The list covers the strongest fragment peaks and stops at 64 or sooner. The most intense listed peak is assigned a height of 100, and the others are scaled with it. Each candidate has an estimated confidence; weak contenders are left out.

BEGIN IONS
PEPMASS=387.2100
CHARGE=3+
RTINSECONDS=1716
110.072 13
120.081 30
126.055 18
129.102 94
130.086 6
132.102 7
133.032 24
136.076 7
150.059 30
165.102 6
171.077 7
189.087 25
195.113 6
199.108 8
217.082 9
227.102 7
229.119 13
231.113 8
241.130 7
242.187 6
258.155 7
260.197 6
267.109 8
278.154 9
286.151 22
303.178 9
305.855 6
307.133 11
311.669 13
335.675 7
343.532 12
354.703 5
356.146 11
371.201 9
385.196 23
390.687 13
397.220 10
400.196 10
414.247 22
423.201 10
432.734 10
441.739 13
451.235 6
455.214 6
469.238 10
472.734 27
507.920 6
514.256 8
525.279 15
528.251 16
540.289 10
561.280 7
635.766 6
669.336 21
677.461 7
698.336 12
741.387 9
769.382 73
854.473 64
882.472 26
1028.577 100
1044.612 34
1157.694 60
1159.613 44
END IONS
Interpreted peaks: 150.059 y1; 258.155 a2; 278.154 y2; 286.151 b2; 311.669 b5-H2O++; 356.146 int PEE; 385.196 b6++; 397.220 b3-NH3; 414.247 b3; 432.734 b7-H2O++; 441.739 b7++; 741.387 a6; 769.382 b6; 854.473 a7; 882.472 b7; 1159.613 p
Proposed sequence: REKPEEIKM
How sure: 0.99
Also possible: none close
Modifications: none
Chemical formula: C49H86N14O16S
Theoretical neutral mass: 1158.6067 Da
Mass error: +1.3 ppm
Share of listed intensity explained: 34%
Source protein: Integrin beta-8 (ITGB8, P26012)
Protein positions: 746-754
Observed mass: 1158.608 Da

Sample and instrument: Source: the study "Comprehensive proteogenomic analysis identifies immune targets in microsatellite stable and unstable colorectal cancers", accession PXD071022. Origin (species): Homo sapiens. Experimental condition: material: primary tumor tissue (large intestine); clinical group: colorectal adenocarcinoma; extract: HLA class I peptides (W6/32 immunoprecipitation). The peptides under study were measured in the absence of a protease digestion step. Analysis was carried out on Orbitrap Ascend.